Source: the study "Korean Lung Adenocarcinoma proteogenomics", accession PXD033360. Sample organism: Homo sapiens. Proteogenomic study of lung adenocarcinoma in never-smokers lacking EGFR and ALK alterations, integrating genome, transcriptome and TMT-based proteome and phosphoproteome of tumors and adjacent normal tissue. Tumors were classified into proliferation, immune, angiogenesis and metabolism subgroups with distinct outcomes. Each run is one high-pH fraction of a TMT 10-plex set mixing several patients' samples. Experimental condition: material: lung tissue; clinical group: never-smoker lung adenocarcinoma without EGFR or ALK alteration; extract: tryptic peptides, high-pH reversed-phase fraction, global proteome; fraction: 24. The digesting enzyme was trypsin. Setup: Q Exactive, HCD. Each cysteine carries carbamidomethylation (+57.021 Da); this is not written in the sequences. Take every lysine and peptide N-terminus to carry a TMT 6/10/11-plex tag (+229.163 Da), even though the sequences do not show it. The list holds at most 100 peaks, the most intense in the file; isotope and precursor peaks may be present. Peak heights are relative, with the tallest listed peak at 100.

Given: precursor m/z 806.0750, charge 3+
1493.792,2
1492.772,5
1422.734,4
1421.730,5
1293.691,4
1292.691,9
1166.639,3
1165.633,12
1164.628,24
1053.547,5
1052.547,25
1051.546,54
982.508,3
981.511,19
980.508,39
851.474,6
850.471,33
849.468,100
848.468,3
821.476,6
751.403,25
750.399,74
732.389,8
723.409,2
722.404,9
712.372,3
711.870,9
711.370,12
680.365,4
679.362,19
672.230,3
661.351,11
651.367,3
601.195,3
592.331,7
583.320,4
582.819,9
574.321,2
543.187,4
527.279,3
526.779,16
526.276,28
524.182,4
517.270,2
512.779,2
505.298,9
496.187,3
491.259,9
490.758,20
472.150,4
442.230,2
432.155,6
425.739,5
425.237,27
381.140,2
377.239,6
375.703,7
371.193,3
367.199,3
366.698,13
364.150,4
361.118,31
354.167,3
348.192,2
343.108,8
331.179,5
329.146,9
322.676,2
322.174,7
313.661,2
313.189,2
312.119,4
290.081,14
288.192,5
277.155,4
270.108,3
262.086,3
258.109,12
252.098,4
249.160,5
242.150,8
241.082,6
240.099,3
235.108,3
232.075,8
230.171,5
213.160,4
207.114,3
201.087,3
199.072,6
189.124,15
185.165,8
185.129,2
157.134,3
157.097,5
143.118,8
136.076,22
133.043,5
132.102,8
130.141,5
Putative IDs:
#1 FQSSAVMALQEACEAYLVGL (almost certain, 99%)
Mods: only the fixed ones
Chemical formula: C104[13C]4H171N24[15N]O33S2
Error: +0.6 ppm
Bonds covered: 15 of 19
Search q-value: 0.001
From protein: Histone H3.1 (H3C1, P68431)
Protein's organism: Homo sapiens
Termini: one end was not made by the enzyme
Order not fixed by the main ion series: C13-L17
Peak annotations:
132.102,y1
189.124,y2
288.192,y3
377.239,b1
505.298,b2
592.331,b3
679.362,b4
750.399,b5
849.468,b6
980.508,b7
1051.546,b8
1164.628,b9
1292.691,b10
1421.730,b11
1492.772,b12
574.321,b3-H2O
661.351,b4-H2O
732.389,b5-H2O
651.367,a4
722.404,a5
821.476,a6
157.097,internal-VG
157.134,internal-AL-CO
185.129,internal-AL
185.165,internal-LV-CO
201.087,internal-EA
207.114,internal-AY-CO
213.160,internal-LV
232.075,internal-AC
235.108,internal-AY
240.099,internal-QE-H2O
242.150,internal-LQ
249.160,internal-YL-CO
258.109,internal-QE
262.086,internal-CE-CO
277.155,internal-YL
290.081,internal-CE
313.189,internal-ALQ
329.146,internal-QEA
343.108,internal-EAC-H2O
348.192,internal-AYL
361.118,internal-EAC
364.150,internal-EAY
371.193,internal-LQE
432.155,internal-ACEA
442.230,internal-ALQE
524.182,internal-CEAY
133.043,imm(C(cam))
136.076,imm(Y)
230.171,tag ion
130.141,reporter
680.365,b4 iso1
723.409,a5 iso1
751.403,b5 iso1
850.471,b6 iso1
851.474,b6 iso2
981.511,b7 iso1
982.508,b7 iso2
1052.547,b8 iso1
1053.547,b8 iso2
1165.633,b9 iso1
1166.639,b9 iso2
1293.691,b10 iso1
1422.734,b11 iso1